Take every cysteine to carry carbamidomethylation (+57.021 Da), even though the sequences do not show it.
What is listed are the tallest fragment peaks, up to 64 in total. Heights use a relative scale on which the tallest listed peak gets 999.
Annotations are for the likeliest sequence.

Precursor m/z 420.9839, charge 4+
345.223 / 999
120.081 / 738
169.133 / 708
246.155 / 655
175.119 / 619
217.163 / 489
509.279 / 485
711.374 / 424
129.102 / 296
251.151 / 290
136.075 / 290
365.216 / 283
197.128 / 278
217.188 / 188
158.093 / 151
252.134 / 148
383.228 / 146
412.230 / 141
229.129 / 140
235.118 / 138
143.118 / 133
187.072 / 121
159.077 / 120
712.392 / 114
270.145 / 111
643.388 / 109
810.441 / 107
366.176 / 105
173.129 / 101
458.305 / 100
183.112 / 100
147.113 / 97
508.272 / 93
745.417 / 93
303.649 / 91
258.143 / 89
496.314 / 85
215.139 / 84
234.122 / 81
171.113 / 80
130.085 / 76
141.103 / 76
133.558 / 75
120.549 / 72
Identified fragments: [(147.11, "y1"), (412.23, "y3"), (509.28, "y4"), (711.37, "y6"), (810.44, "y7"), (383.23, "b4"), (496.31, "b5"), (643.39, "b6"), (129.10, "y1-H2O"), (130.09, "y1-NH3"), (258.14, "y2-NH3"), (365.22, "b4-H2O"), (252.13, "int(PAT-H2O)"), (270.15, "int(PAT)"), (120.08, "imm. F")]
Match: IPATIFMPVTTPHQK
Match confidence: 0.99
Molecular formula: C78H125N19O20S
Matched intensity: 34%
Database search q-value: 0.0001
From protein: L-threonine dehydratase (ilvA, A0AAX1K1M0)
Species: Streptococcus mutans
Measured neutral mass: 1679.906 Da

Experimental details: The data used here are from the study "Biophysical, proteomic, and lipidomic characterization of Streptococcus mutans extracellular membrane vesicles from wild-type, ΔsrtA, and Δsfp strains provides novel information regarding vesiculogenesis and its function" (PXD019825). This sample is of Streptococcus mutans serotype C origin. Sample details: material: cytoplasmic membrane; medium: Terleckyj defined medium; genotype: srtA deletion. The protein sample was treated with trypsin for digestion. Measured on Q Exactive HF.